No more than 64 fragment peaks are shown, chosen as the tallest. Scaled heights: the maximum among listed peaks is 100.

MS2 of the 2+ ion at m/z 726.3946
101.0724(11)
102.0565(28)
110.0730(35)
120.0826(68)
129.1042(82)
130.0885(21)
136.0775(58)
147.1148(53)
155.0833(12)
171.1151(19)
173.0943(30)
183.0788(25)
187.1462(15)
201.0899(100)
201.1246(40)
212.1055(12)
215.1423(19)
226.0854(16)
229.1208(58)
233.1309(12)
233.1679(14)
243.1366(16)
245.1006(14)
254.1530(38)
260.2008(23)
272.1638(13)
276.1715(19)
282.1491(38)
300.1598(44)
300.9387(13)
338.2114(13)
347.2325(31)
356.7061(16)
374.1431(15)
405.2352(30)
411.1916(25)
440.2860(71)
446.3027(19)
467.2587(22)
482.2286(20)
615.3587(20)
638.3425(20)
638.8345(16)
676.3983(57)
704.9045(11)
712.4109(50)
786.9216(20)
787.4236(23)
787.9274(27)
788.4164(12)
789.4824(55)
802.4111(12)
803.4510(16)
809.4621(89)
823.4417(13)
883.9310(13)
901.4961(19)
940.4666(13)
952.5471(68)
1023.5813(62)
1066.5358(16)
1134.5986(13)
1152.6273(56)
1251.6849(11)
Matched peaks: 147.11 y1+ +K, 260.20 y2+ +L, 347.23 y3+ +S, 446.30 y4+ +V, 676.40 y6+ +TE, 789.48 y7+ +I, 952.55 y8+ +Y, 1023.58 y9+ +A, 1152.63 y10+ +E, 201.09 b2+ +EA, 300.16 b3+ +V, 129.10 y1-H2O+, 130.09 y1-NH3+, 183.08 b2-H2O+, 282.15 b3-H2O+, 411.19 b4-H2O+, 482.23 b5-H2O+, 102.06 a1+, 173.09 a2+, 272.16 a3+, 171.12 int AV, 187.15 int IT-CO, 201.12 int SL, 215.14 int IT, 229.12 int VE, 136.08 imm. Y
Call: EAVEAYITEVSLK
Estimated probability: 0.99
Not ruled out: -
Mods: none
Monoisotopic mass: 1450.7555 Da
Precursor mass error: +13.2 ppm
From protein: Leucine--tRNA ligase (leuS, A0AAW9K734)
Species: Carnobacterium maltaromaticum
Measured neutral mass: 1450.775 Da
Stretches of unproven order: E1-A2, T8-E9

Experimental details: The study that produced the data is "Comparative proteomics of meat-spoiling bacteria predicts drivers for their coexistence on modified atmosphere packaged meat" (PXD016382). Recorded for this sample: material: bacterial cells; medium: meat simulation medium; time: exponential growth phase. The digestion used trypsin. Fragmentation was carried out by HCD, with Q Exactive HF-X as the instrument.